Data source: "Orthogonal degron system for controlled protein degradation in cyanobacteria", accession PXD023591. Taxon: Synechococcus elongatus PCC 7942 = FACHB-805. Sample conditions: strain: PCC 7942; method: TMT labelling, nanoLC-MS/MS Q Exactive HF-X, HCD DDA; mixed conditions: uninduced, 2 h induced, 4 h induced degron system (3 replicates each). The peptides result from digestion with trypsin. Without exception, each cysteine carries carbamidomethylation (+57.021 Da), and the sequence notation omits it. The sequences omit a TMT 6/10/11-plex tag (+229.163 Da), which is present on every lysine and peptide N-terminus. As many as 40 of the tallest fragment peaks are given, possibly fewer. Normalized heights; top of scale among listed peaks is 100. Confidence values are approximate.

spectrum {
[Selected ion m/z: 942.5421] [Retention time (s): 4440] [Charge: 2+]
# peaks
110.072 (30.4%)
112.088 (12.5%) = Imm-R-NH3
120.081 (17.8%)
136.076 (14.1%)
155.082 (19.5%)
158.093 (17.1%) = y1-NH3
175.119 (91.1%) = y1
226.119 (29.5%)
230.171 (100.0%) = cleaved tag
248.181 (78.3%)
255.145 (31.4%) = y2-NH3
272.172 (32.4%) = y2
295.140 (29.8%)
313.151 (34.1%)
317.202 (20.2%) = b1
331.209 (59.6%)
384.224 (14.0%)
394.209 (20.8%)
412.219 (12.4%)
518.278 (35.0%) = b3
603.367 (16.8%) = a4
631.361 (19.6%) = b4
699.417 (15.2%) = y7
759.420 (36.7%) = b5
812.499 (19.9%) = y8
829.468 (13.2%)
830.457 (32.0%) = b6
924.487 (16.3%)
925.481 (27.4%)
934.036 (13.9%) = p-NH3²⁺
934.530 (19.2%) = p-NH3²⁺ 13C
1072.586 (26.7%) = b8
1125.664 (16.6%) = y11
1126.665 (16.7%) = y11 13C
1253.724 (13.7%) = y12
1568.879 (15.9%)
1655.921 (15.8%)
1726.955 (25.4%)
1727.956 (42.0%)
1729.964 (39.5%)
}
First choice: SSNLQAIEIGGSLIPR (99%)
Mass error: +0.9 ppm; Explained intensity: 51%; Species: Synechococcus elongatus; Observed mass: 1883.070 Da